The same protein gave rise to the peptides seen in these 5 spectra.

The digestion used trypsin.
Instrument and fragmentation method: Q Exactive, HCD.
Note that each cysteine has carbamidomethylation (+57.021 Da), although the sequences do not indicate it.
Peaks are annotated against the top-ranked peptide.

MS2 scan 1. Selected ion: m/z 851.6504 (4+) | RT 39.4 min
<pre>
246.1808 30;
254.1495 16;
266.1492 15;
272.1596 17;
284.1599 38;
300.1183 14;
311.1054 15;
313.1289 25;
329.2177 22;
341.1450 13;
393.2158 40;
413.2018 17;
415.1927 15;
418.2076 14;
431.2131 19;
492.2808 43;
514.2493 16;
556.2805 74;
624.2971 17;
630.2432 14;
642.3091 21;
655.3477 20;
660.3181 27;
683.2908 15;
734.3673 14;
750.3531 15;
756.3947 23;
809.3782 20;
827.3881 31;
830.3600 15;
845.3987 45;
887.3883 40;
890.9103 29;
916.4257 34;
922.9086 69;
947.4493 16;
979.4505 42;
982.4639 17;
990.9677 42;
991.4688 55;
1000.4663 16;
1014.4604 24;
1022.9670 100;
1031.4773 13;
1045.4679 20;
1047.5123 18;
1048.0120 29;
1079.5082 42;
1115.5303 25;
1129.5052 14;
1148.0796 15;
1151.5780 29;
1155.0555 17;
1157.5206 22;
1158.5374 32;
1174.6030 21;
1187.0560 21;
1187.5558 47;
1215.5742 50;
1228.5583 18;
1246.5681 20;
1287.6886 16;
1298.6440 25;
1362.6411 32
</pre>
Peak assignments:
ion	m/z
y_2	246.1808
internal SAL-H2O	254.1495
internal SAL	272.1596
b_3-H2O	284.1599
internal YM(+15.99)	311.1054
y_3-CH4SO	329.2177
y_3	393.2158
b_4-H2O	413.2018
b_4	431.2131
y_4-CH4SO	492.2808
b_5-H2O	514.2493
y_4	556.2805
b_7-H2O	642.3091
y_5	655.3477
b_7	660.3181
y_12^2	750.3531
y_6	756.3947
b_9-H2O	827.3881
b_9	845.3987
y_14^2	887.3883
y_15-CH4SO^2	890.9103
y_7	916.4257
y_15^2	922.9086
y_16-CH4SO^2	947.4493
y_16^2	979.4505
y_17-CH4SO^2	990.9677
y_17-CH4SO^2 iso1	991.4688
b_10-NH3	1014.4604
y_17^2	1022.9670
b_10	1031.4773
y_8	1045.4679
y_18-CH4SO^2	1047.5123
y_18-CH4SO^2 iso1	1048.0120
y_18^2	1079.5082
y_10-CH4SO	1151.5780
y_21-CH4SO^2	1155.0555
b_12-H2O	1157.5206
y_21^2	1187.0560
y_21^2 iso1	1187.5558
y_10	1215.5742
b_13-H2O	1228.5583
b_13	1246.5681
y_11-CH4SO	1298.6440
y_11	1362.6411
Possible identities:
- LSTETGAGQWGSALSLACNHFGLECTVYM(+15.99)VK, probability 0.99

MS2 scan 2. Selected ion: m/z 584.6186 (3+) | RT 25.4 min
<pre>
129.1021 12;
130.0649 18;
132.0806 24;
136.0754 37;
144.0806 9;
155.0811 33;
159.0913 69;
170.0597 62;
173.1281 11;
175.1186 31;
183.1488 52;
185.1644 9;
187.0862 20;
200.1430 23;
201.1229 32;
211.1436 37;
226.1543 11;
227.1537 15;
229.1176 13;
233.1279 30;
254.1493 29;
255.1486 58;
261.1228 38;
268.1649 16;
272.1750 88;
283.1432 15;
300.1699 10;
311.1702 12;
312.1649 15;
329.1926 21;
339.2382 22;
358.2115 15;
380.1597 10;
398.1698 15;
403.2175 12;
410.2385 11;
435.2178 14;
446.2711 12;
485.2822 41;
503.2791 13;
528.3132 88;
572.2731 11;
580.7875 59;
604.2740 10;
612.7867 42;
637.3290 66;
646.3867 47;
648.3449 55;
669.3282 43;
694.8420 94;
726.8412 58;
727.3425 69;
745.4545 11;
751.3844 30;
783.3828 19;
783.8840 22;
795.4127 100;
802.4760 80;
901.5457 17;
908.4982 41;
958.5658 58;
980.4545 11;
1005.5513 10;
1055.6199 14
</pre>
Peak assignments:
ion	m/z
Imm-Y	136.0754
Imm-W	159.0913
y_1	175.1186
a_2	272.1750
b_2	300.1699
y_6-CH4SO^2	403.2175
y_6^2	435.2178
y_9-CH4SO^2	580.7875
y_9-NH3^2	604.2740
y_9^2	612.7867
y_10-CH4SO^2	637.3290
y_10^2	669.3282
y_11-CH4SO^2	694.8420
y_11^2	726.8412
y_11^2 iso1	727.3425
y_12-CH4SO^2	751.3844
y_12^2	783.3828
y_12^2 iso1	783.8840
y_7-H2O	980.4545
Possible identities:
- WIDIPEEVREM(+15.99)YR, probability 0.99
Another precursor seems to contribute: LPGVGVSIGLTR, charge 2, m/z 584.86; its peaks: b_2 211.1436, b_3 268.1649, y_4 446.2711, y_6 646.3867, y_7 745.4545, y_8 802.4760, y_9 901.5457, y_10 958.5658, y_11 1055.6199

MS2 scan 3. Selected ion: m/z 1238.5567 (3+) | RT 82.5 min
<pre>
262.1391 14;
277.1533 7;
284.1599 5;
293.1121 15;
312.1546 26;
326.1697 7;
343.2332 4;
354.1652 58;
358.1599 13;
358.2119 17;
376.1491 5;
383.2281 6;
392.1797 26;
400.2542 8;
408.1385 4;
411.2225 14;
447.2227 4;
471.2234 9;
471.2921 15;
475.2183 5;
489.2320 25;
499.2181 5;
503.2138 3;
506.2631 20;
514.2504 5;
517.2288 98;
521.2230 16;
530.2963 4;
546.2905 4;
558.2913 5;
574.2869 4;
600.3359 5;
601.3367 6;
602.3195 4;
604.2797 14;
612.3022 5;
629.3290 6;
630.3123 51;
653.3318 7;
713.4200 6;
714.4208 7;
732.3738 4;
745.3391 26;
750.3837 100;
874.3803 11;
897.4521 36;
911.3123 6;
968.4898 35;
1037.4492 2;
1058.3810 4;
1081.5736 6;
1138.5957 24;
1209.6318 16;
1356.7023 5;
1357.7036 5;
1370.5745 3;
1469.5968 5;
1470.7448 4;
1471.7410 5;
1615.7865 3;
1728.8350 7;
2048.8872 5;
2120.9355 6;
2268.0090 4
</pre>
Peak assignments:
ion	m/z
y_2	262.1391
internal YL	277.1533
internal EY	293.1121
internal PDV	312.1546
a_3	326.1697
b_3	354.1652
internal LDE	358.1599
internal PFL	358.2119
y_3-NH3	376.1491
internal YLD	392.1797
internal DEY	408.1385
internal PDVV	411.2225
internal YPDV	475.2183
y_4-NH3	489.2320
b_4-H2O	499.2181
y_4	506.2631
b_4	517.2288
internal EYLD	521.2230
internal PDVVF	558.2913
a_5	602.3195
internal PFLMD	604.2797
b_5-H2O	612.3022
internal PDVVFA	629.3290
b_5	630.3123
y_5	653.3318
y_6-H2O	732.3738
b_6	745.3391
y_6	750.3837
b_7	874.3803
y_7	897.4521
y_8	968.4898
b_8	1037.4492
y_9	1081.5736
y_10	1138.5957
y_11	1209.6318
y_12	1356.7023
y_12 iso1	1357.7036
y_13	1470.7448
y_13 iso1	1471.7410
y_17	1728.8350
y_19	2048.8872
Possible identities:
- (-17.03)-QLEYLDEYPDVVFACCGGGSNFAGIAFPFLMDK, probability 0.99

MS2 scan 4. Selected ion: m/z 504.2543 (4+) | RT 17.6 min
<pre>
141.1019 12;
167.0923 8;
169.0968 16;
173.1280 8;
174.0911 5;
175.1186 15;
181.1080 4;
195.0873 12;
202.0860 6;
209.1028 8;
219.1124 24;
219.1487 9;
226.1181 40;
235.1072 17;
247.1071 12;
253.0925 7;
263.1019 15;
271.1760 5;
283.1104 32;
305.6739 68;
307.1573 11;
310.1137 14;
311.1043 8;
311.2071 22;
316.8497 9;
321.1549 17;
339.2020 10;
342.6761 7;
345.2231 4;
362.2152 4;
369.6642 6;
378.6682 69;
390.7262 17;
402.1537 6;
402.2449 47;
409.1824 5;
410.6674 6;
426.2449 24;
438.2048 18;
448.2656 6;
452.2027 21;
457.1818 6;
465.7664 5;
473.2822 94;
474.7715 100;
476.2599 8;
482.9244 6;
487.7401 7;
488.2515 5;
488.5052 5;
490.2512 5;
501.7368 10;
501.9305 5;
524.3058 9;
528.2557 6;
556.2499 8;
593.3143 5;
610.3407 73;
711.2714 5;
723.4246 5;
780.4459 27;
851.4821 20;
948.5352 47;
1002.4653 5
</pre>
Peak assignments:
ion	m/z
internal PA-CO	141.1019
internal GH-CO	167.0923
internal PA	169.0968
y_1	175.1186
internal HA-CO	181.1080
internal GH	195.0873
internal HA	209.1028
internal PAG	226.1181
internal DF-CO	235.1072
b_2-CH4SO	247.1071
internal HD	253.0925
internal DF	263.1019
y_2-NH3	271.1760
a_2	283.1104
y_6^2	305.6739
internal GHD	310.1137
b_2	311.1043
y_10^3	316.8497
internal PAGI	339.2020
y_3	345.2231
y_7^2	362.2152
y_8^2	390.7262
y_4	402.2449
internal VGHD	409.1824
b_7^2	410.6674
y_9^2	426.2449
internal GHDF	457.1818
y_5	473.2822
y_10^2	474.7715
internal PAGIH	476.2599
y_14^3	482.9244
precursor-CH4SO^4	488.2515
precursor-CH4SO^4 iso1	488.5052
y_15^3	501.9305
y_11^2	524.3058
y_6-NH3	593.3143
y_6	610.3407
y_7	723.4246
y_8	780.4459
y_9	851.4821
y_10	948.5352
b_9-CH4SO	1002.4653
Possible identities:
- M(+15.99)YTVGHDFVPAGIHAGGLR, probability 0.99

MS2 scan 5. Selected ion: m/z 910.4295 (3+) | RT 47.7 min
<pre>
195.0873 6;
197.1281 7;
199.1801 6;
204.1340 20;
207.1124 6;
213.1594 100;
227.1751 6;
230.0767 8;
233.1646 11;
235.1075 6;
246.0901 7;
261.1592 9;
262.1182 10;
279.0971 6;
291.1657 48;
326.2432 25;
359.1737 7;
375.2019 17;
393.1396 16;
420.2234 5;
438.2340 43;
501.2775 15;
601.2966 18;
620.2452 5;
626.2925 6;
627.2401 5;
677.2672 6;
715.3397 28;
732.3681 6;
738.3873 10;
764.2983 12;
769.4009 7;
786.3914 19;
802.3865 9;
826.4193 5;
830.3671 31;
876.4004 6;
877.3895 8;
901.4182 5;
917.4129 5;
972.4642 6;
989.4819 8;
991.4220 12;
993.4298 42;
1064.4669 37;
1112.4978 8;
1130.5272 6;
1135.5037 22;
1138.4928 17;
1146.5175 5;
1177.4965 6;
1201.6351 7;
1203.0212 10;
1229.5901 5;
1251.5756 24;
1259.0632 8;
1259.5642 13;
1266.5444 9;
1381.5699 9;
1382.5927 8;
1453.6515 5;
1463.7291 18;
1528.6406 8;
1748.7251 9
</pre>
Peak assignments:
ion	m/z
internal GH	195.0873
internal IL-CO	199.1801
y_2	204.1340
internal AY-CO	207.1124
b_2	213.1594
internal IL	227.1751
internal DN	230.0767
internal LF-CO	233.1646
internal AY	235.1075
internal LF	261.1592
internal FN	262.1182
internal YD	279.0971
y_3	291.1657
b_3	326.2432
internal LFN	375.2019
internal YDN	393.1396
y_4-H2O	420.2234
y_4	438.2340
y_5	601.2966
y_6	715.3397
b_13^2	732.3681
y_7	830.3671
y_8	993.4298
y_9	1064.4669
y_10	1135.5037
b_20^2	1146.5175
b_11	1201.6351
y_22^2	1259.0632
y_22^2 iso1	1259.5642
y_11	1266.5444
y_12	1381.5699
b_13	1463.7291
y_13	1528.6406
y_15	1748.7251
Possible identities:
- VILFNLSGHGYFDMAAYDNYFSGK, probability 0.99

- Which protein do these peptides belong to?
  Tryptophan synthase beta chain (trpB, A3DER4, Acetivibrio thermocellus).

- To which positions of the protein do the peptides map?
  WIDIPEEVREMYR (66-78), LSTETGAGQWGSALSLACNHFGLECTVYMVK (134-164), QLEYLDEYPDVVFACCGGGSNFAGIAFPFLMDK (251-283), MYTVGHDFVPAGIHAGGLR (323-341), VILFNLSGHGYFDMAAYDNYFSGK (409-432).

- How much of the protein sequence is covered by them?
  26% of the protein: 120 of 454 residues.